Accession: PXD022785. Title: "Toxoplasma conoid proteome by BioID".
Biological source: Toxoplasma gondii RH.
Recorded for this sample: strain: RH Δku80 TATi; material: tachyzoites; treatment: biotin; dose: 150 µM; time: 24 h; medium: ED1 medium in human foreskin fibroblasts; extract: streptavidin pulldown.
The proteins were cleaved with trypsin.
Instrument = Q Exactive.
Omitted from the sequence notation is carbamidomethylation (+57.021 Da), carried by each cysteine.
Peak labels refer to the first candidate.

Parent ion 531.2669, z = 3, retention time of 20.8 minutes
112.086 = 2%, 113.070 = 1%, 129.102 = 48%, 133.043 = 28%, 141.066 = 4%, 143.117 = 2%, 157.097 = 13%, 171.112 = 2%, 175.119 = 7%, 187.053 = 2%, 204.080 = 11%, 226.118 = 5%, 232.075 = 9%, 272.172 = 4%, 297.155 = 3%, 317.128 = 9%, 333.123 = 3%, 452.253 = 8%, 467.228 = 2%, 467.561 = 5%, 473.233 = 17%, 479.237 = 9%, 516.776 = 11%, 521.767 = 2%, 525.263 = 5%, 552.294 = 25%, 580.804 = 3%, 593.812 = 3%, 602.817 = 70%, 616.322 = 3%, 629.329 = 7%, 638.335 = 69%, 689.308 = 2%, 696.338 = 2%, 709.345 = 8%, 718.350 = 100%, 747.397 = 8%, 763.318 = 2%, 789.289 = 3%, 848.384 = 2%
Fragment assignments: 175.12: y1, 747.40: y7, 452.25: y8^2, 516.78: y9^2, 552.29: y10^2, 602.82: y11^2, 638.34: y12^2, 718.35: y13^2, 479.24: y13^3, 157.10: b2, 317.13: b3, 709.35: b14^2, 593.81: y11-18^2, 629.33: y12-18^2, 129.10: a2, 525.26: precursor-18^3, 204.08: internal-CA-28, 232.08: internal-CA, 333.12: internal-CAT, 112.09: imm R-17, 133.04: imm C(cam)
Suggested sequence: GVCATAERPTATTTR
P(correct): 99%
Runners-up: -
Formula: C63H110N22O24S
Mass error: +0.3 ppm
Intensity explained: 88%
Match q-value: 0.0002
From protein: Uncharacterized protein (BN1205_047230, B9QFY9)
Neutral mass: 1590.779 Da
Order taken from the database: G1-V2, P9-T14